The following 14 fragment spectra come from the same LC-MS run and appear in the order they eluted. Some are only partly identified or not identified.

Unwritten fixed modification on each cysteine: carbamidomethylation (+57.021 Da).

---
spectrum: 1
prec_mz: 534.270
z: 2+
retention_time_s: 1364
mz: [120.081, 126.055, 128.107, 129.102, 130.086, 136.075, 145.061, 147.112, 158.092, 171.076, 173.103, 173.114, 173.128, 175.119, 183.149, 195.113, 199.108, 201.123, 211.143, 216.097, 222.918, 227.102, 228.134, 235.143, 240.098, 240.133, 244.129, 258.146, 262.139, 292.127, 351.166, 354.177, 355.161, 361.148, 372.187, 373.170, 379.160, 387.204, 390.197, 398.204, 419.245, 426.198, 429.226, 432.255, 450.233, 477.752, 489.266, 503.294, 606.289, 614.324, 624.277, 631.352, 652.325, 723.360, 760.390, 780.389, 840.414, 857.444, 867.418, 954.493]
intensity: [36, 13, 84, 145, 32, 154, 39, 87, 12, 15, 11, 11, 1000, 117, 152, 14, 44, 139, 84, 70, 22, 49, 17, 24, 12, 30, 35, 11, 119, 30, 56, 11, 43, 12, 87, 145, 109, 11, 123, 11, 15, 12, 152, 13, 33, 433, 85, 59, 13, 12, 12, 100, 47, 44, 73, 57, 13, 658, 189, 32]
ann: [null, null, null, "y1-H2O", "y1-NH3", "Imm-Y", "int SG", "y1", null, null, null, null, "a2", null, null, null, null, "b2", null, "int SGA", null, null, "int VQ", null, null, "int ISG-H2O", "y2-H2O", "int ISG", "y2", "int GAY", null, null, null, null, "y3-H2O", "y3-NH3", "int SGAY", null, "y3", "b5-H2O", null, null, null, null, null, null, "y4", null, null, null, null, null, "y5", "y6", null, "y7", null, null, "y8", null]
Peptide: SISGAYVQN[Deamidated]K
Confidence: 0.99
Bonds covered: 8 of 9
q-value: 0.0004
Taxon: Mus musculus

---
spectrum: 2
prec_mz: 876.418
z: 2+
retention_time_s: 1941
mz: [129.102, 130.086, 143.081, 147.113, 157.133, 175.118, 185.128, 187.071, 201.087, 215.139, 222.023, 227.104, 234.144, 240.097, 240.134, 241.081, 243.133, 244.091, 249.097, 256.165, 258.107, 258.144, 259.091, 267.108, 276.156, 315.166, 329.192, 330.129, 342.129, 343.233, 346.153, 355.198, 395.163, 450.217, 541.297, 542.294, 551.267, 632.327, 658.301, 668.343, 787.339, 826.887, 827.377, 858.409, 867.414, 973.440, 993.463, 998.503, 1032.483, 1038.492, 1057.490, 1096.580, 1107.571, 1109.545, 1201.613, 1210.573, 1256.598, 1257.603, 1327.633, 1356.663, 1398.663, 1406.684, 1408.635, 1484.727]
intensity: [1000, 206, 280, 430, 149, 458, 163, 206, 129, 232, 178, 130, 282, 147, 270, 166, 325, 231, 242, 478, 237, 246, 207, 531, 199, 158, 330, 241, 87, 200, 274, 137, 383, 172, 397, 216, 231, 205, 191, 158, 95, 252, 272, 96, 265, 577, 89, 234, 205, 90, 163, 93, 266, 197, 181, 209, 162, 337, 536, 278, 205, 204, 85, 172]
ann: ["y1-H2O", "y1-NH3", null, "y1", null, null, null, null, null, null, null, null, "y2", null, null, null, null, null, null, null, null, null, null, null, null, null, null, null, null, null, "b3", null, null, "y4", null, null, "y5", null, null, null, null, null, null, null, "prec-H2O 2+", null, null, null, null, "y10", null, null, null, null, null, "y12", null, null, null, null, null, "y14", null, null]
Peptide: KGCPVTAATSDLTSESK
Confidence: 0.85
Could also be: another sequence or form (prob. 0.15)
Bonds covered: 7 of 16

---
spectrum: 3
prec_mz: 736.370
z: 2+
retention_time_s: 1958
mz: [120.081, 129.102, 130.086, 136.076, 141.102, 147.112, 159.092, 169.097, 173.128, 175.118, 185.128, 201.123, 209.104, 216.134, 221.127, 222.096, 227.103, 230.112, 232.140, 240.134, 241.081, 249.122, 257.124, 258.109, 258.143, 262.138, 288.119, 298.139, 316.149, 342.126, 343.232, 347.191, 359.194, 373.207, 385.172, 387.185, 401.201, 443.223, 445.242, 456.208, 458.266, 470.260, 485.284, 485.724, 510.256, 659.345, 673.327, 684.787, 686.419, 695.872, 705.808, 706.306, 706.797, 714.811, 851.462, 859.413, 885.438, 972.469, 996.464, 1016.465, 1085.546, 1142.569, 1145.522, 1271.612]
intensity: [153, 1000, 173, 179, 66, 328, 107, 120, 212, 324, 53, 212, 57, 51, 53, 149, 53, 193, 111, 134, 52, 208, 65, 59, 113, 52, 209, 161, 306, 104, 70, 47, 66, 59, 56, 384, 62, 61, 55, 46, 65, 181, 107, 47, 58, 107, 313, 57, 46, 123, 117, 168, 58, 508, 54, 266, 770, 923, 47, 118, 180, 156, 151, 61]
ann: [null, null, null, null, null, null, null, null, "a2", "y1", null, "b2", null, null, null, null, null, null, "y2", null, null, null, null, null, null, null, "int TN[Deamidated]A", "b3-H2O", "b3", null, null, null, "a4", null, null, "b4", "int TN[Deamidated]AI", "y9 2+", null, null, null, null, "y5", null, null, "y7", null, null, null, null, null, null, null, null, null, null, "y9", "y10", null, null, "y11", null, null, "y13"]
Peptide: VTN[Deamidated]AISPESSPGVGR
Confidence: 0.99
Bonds covered: 9 of 14
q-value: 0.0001
Taxon: Mus musculus

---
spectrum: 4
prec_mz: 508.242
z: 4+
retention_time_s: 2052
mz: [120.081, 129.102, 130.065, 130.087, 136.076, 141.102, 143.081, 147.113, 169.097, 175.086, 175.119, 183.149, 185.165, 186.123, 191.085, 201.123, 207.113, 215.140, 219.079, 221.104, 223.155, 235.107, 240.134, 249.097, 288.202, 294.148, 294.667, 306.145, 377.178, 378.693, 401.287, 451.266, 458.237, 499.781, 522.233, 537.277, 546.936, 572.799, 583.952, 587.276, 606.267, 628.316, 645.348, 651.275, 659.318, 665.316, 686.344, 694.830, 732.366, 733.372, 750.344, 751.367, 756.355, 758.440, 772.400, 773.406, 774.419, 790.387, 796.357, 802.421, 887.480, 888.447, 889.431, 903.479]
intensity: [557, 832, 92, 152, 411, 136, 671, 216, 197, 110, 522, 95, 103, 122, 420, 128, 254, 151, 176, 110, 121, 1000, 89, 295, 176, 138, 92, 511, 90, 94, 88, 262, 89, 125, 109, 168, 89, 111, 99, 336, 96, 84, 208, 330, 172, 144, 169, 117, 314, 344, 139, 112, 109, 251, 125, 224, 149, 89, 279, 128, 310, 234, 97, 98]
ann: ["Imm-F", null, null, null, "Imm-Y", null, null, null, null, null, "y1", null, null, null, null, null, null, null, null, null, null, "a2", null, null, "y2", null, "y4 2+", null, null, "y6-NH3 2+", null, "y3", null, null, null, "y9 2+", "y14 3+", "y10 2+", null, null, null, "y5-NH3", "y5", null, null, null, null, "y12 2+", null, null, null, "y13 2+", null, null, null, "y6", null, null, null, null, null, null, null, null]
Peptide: DFQHIDEAGKDQGHYIR selected as M+1
Confidence: 0.99
Bonds covered: 11 of 16
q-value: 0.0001
Taxon: Mus musculus

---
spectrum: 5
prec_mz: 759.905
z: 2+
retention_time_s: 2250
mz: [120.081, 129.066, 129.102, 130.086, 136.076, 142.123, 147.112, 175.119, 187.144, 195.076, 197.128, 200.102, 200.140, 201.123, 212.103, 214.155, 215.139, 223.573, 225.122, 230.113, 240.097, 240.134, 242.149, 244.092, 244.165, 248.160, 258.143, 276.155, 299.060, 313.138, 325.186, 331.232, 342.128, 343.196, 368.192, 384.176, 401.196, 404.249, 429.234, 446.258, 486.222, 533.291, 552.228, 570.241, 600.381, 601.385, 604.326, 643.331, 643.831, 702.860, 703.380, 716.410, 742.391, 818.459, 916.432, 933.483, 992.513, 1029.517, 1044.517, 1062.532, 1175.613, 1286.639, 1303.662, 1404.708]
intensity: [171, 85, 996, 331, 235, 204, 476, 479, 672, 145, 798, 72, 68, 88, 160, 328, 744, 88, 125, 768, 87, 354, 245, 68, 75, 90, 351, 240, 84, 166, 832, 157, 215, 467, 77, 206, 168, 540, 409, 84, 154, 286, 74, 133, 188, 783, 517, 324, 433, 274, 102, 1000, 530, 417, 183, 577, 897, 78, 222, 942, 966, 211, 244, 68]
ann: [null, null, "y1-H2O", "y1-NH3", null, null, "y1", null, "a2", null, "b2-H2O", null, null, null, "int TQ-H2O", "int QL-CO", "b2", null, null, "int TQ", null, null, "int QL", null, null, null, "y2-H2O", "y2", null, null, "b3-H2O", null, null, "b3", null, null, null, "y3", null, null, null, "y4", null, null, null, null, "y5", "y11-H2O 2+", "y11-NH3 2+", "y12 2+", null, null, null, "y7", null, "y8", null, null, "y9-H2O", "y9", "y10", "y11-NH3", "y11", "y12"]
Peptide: ITQLEDTLAEKEK selected as M+1
Confidence: 0.99
Bonds covered: 11 of 12
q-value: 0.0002
Taxon: Mus musculus

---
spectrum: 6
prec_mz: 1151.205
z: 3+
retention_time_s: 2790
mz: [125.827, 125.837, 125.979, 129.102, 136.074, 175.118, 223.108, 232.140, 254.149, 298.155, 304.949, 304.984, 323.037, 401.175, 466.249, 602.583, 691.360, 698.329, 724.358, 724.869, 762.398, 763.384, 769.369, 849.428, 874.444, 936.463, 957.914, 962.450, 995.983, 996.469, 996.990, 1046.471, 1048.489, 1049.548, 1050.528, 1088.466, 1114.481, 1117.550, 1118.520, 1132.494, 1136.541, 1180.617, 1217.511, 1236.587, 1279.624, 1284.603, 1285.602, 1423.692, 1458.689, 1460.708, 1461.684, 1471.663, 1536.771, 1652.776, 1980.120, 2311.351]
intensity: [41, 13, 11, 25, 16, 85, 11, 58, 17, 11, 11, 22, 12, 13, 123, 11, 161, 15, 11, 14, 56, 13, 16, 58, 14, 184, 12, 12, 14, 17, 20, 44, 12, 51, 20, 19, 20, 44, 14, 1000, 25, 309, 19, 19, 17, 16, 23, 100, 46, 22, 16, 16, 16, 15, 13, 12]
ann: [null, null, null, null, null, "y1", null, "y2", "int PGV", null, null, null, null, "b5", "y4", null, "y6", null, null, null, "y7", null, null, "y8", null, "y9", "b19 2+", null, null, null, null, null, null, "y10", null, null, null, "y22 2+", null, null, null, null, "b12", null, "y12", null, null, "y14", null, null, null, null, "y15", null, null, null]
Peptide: GAGSQEDSDNQKPGVLSEDIGSETISSAPQPHGR selected as M+1
Confidence: 0.90
Bonds covered: 13 of 33
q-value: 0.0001
Taxon: Mus musculus

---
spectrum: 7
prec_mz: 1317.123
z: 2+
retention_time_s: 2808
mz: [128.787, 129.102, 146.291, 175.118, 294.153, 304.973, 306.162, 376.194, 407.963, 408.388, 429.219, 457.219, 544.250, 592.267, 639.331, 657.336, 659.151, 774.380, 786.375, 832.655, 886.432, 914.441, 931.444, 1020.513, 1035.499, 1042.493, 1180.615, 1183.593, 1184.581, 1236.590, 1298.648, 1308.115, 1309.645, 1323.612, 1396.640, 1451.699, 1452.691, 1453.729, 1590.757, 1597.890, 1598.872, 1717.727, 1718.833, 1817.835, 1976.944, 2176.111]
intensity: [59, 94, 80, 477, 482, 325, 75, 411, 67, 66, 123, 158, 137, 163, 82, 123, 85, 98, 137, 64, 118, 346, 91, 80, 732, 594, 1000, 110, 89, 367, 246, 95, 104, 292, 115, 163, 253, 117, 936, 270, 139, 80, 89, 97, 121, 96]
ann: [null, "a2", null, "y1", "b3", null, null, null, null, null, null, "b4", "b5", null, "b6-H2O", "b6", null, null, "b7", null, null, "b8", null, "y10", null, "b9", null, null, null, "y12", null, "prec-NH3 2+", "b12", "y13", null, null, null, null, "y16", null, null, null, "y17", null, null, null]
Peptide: VGHYSLEQQPAVSSESSGEVGSLER selected as M+1
Confidence: 0.90
Bonds covered: 11 of 24
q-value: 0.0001
Taxon: Mus musculus

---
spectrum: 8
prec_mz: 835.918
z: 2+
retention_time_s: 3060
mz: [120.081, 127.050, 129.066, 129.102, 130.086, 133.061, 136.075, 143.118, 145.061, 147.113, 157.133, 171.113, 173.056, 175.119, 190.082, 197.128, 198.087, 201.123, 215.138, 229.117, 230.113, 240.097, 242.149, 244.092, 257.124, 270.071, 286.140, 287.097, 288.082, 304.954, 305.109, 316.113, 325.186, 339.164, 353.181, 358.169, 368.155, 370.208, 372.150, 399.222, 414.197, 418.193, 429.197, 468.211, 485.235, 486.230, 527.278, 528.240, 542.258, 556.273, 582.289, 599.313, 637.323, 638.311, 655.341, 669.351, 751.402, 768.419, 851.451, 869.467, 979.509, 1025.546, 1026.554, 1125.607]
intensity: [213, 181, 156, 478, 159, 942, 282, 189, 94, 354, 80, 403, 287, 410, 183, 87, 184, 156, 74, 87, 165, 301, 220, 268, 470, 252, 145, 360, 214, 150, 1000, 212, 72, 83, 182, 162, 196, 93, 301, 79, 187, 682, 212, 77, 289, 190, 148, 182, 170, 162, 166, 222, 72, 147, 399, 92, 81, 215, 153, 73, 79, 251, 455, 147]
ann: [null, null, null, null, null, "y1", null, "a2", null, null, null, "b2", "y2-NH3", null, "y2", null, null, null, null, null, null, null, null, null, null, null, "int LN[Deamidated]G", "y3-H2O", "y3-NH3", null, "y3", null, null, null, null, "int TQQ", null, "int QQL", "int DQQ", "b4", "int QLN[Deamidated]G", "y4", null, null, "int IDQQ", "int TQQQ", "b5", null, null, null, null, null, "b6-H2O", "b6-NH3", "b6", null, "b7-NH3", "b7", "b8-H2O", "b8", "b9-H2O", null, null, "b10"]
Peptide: VAIDQQLTQQQLN[Deamidated]GN
Confidence: 0.99
Bonds covered: 11 of 14
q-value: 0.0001
Taxon: Mus musculus

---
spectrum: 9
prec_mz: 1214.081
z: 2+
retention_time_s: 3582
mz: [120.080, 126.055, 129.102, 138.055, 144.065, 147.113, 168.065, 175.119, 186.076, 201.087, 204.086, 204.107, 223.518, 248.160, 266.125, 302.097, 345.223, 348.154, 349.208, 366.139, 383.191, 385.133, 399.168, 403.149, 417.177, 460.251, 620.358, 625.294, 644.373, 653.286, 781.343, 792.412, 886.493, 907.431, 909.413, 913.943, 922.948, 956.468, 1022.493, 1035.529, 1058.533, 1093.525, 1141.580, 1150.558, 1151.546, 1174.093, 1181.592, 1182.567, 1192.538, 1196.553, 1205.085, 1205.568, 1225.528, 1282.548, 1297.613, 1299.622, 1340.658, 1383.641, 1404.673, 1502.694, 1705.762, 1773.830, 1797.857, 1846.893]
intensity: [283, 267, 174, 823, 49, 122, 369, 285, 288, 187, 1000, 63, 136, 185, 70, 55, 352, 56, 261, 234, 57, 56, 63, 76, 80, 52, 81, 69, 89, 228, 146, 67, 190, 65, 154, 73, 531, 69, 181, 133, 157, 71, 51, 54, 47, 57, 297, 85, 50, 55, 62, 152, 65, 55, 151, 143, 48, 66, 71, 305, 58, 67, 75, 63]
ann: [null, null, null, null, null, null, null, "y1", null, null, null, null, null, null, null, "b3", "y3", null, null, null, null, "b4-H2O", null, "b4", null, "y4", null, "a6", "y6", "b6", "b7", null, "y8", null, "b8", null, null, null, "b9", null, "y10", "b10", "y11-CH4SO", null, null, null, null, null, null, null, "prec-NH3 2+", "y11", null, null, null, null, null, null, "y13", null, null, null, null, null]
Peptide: DGETIHQQLAQM[Oxidation]GDLEAIDVAR selected as M+1
Confidence: 0.99
Bonds covered: 14 of 21
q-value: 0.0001
Taxon: Mus musculus

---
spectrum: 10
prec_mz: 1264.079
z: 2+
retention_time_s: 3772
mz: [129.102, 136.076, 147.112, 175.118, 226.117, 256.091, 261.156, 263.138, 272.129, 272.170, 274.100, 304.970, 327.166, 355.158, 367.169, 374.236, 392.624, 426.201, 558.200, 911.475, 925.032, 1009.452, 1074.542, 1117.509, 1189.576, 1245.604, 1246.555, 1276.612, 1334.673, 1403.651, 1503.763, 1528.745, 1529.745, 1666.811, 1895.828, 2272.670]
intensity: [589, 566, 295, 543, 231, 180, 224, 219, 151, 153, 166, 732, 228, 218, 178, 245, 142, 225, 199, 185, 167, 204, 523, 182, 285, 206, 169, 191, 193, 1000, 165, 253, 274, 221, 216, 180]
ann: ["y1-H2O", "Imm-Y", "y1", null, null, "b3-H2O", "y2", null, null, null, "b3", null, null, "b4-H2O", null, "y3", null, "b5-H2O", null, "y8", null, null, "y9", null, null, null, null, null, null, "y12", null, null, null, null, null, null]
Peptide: EGSVASTNDYVSQNYSYSSILNK selected as M+1
Confidence: 0.55
Could also be: EGSVASTNDYVSQN[Deamidated]YSYSSILNK (prob. 0.20); EGSVASTN[Deamidated]DYVSQNYSYSSILNK (prob. 0.10)
Taxon: Mus musculus

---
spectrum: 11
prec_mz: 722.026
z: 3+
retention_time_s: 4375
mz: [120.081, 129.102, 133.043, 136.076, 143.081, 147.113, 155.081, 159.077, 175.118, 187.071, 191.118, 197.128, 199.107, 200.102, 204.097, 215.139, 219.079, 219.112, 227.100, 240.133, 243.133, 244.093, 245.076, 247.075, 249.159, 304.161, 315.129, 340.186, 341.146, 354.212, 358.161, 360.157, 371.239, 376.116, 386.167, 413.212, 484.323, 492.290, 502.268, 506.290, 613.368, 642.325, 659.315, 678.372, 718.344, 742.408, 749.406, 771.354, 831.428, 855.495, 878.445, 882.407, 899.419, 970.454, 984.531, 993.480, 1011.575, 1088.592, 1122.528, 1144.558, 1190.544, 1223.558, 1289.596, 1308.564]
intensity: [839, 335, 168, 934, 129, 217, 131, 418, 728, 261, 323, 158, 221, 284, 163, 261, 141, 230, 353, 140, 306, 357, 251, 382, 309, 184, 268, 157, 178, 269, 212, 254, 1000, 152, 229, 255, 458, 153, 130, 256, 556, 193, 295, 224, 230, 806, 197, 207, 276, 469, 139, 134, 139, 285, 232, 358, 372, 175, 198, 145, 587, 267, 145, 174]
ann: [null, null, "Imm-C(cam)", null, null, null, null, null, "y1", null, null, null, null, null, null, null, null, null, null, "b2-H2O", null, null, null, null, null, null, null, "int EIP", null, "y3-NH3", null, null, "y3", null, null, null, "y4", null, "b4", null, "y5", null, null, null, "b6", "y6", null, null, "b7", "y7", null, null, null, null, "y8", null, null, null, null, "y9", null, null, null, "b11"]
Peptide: KELMSELTSCELEEIPVR selected as M+1
Confidence: 0.99
Bonds covered: 11 of 17
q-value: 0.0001
Taxon: Mus musculus

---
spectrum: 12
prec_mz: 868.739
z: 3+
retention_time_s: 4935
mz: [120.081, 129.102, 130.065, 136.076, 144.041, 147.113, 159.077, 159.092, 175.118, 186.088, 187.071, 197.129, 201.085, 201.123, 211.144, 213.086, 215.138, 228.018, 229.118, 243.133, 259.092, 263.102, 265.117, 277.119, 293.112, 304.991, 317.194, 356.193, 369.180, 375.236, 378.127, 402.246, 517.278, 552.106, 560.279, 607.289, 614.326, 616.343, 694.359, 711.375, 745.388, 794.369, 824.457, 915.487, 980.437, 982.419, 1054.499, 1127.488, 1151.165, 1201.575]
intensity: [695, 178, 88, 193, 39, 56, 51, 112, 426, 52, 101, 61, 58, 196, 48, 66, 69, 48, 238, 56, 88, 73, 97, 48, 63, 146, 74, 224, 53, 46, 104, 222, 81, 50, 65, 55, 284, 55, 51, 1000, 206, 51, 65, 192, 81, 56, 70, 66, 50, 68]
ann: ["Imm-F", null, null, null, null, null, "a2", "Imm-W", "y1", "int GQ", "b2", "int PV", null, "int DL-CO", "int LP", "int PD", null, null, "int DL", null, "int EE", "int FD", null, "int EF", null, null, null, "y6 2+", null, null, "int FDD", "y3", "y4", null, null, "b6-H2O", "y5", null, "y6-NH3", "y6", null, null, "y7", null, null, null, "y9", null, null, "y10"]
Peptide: EGQNPVWSEEFVFDDLPPDINR selected as M+1
Confidence: 0.90
Bonds covered: 9 of 21
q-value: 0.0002
Taxon: Mus musculus

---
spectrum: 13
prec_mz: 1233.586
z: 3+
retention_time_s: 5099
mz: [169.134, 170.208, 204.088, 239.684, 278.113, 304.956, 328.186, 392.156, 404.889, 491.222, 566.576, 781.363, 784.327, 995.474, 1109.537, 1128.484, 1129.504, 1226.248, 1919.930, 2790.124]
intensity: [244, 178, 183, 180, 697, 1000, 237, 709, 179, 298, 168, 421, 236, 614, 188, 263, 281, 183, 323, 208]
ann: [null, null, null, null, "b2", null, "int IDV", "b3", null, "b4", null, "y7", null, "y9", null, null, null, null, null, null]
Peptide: NYNVPYEPDSVVMAEAPVGVETDLIDVGFTDDVK selected as M+1
Confidence: 0.60
Could also be: another sequence or form (prob. 0.40)

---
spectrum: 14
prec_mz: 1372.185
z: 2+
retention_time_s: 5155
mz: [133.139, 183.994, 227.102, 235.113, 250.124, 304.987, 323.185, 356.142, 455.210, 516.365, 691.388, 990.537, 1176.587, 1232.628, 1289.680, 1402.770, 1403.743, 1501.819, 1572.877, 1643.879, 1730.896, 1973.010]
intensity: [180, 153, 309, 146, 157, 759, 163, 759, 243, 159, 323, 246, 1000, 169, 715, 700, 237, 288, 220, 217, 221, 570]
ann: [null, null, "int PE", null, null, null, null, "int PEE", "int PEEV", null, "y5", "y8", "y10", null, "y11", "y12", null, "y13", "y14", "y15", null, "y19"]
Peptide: EDAPEEVGGQSAAVLLGEAEVQQFLR selected as M+1
Confidence: 0.90
Bonds covered: 9 of 25
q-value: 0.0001
Taxon: Mus musculus

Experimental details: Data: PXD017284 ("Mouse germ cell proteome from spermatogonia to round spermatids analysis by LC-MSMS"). The sample analysed here came from Mus musculus. Proteomic profiling of mouse male germ cells isolated at nine sub-stages of spermatogenesis, from spermatogonia through meiosis to round spermatids. Each sample's peptides were split into five high-pH fractions and each fraction was analysed three times. The sample: material: male germ cells; time: round spermatids; fraction: fraction 1. Proteins were cut into peptides with trypsin. Instrument and fragmentation method: Q Exactive HF, HCD.